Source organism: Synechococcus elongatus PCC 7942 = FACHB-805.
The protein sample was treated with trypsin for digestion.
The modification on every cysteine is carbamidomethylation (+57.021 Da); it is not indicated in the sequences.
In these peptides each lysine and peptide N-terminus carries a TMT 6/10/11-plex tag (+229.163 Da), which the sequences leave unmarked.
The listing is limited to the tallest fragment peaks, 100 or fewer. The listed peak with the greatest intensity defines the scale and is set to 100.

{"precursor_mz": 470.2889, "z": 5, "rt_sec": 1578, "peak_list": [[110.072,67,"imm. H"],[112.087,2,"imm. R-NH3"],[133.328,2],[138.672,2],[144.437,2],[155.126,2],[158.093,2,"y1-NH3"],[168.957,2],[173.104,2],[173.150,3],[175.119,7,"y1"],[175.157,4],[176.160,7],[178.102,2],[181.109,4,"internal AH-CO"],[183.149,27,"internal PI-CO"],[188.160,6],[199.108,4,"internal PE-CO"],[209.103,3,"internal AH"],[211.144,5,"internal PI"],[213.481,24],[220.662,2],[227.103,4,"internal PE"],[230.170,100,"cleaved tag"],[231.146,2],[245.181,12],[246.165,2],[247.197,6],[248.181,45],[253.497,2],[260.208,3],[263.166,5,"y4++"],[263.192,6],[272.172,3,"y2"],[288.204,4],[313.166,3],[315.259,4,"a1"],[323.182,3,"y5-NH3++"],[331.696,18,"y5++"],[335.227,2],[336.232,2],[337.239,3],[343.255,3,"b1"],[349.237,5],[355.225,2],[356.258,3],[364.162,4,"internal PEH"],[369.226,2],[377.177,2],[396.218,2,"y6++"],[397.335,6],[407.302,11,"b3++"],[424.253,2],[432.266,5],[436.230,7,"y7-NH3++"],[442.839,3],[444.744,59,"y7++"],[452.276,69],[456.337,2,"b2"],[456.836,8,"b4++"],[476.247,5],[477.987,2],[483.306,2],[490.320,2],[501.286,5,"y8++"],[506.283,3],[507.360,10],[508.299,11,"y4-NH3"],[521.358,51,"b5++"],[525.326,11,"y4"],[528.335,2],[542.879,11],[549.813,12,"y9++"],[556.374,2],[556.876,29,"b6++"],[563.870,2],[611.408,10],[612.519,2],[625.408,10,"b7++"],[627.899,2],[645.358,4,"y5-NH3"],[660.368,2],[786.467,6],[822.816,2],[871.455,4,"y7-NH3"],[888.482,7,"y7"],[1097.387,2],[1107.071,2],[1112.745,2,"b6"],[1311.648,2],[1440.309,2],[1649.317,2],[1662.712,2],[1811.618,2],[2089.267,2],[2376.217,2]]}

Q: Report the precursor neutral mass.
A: In daltons, 2346.408, from (m/z − 1.00728) × 5.

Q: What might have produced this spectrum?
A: IIKVEAHPIPEHPRPR (very high)

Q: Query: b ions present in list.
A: b1, b2, b3, b4, b5, b6 and b7.

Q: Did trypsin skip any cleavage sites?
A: 1 (after K3).

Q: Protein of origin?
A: Geranylgeranyl reductase (Synpcc7942_0385, Q31RA2), residues 295 to 310.

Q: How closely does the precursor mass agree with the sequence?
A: We calculate m/z 470.2884, so the error is +1.2 ppm.